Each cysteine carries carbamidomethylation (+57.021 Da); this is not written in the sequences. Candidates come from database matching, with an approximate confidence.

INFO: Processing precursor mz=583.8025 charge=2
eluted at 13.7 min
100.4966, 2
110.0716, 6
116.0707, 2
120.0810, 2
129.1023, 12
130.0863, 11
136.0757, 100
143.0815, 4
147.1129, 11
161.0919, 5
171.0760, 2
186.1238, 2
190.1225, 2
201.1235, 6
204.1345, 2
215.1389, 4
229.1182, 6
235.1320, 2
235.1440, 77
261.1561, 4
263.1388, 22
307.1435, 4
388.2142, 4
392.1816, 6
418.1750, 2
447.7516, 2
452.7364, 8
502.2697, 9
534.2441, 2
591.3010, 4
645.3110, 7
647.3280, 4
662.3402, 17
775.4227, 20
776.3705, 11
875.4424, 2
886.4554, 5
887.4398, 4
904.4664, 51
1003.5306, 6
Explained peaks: [(147.1129, "y(1) +K"), (307.1435, "y(2) +C"), (591.3010, "y(4) +RQ"), (662.3402, "y(5) +A"), (775.4227, "y(6) +I"), (388.2142, "y(6)^2"), (904.4664, "y(7) +E"), (452.7364, "y(7)^2"), (1003.5306, "y(8) +V"), (502.2697, "y(8)^2"), (263.1388, "b(2) +YV"), (392.1816, "b(3) +E"), (129.1023, "y(1)-H2O"), (130.0863, "y(1)-NH3"), (418.1750, "y(3)-NH3"), (645.3110, "y(5)-NH3"), (886.4554, "y(7)-H2O"), (887.4398, "y(7)-NH3"), (235.1440, "a(2)"), (201.1235, "internal VE-CO"), (229.1182, "internal VE"), (136.0757, "Imm-Y")]
Best match: YVEIARQCK
Certainty: 99%
Formula: C50H83N15O15S
Intensity explained: 86%
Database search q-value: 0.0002
Protein match: Serine/threonine-protein phosphatase 6 catalytic subunit (Ppp6c, Q9CQR6)
Protein positions: 9-17
Species: Mus musculus
Stretches of unproven order: R6-Q7

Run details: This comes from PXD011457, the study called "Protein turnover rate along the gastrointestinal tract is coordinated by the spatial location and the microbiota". Species: Mus musculus. Recorded for this sample: treatment: germ-free. Enzyme used for proteolysis: trypsin. Ion dissociation was performed by HCD.